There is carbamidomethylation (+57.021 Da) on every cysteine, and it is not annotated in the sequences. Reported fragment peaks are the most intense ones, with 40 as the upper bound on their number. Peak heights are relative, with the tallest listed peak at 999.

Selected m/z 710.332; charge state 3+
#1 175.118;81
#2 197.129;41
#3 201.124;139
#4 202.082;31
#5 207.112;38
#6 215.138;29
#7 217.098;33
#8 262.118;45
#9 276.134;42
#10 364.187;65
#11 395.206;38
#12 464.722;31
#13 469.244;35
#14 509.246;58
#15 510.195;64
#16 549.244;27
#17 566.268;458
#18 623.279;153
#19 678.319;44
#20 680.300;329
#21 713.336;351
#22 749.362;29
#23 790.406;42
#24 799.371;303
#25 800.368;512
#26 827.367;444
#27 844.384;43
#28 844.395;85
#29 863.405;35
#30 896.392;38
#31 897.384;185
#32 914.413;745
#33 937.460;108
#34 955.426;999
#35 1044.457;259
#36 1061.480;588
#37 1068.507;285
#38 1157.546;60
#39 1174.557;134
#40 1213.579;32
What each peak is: 175.118 is y1 | 202.082 is int NS | 262.118 is int FN | 276.134 is int FQ | 395.206 is y3 | 509.246 is y4 | 510.195 is b5 | 549.244 is y5-NH3 | 566.268 is y5 | 623.279 is b6 | 680.300 is b7 | 713.336 is y6 | 799.371 is a8 | 800.368 is y7 | 827.367 is b8 | 897.384 is y8-NH3 | 914.413 is y8 | 955.426 is b9 | 1044.457 is y9-NH3 | 1061.480 is y9 | 1068.507 is b10 | 1157.546 is y10-NH3 | 1174.557 is y10
Leading candidate: AADHDLGFQIFNSFGNGYR
Assignment confidence: 99%
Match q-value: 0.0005
Protein: Unsaturated chondroitin disaccharide hydrolase (SAMN05444388_105152, A0A1M5NWK1)
Organism: Flavobacterium johnsoniae
Residues whose order the peaks leave open: A1-D5, G17-Y18

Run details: The sample material stems from Flavobacterium johnsoniae. Recorded for this sample: strain: CJ1827 (streptomycin-resistant derivative of ATCC 17061); material: cell lysate; medium: Casitone Yeast Extract (CYE); extract: anti-GFP co-immunoprecipitation after DSSO cross-linking. The protease here was trypsin. Note that the instrument was Q Exactive Plus. Where isotope peaks gave a fragment's charge, it was converted to its singly charged m/z.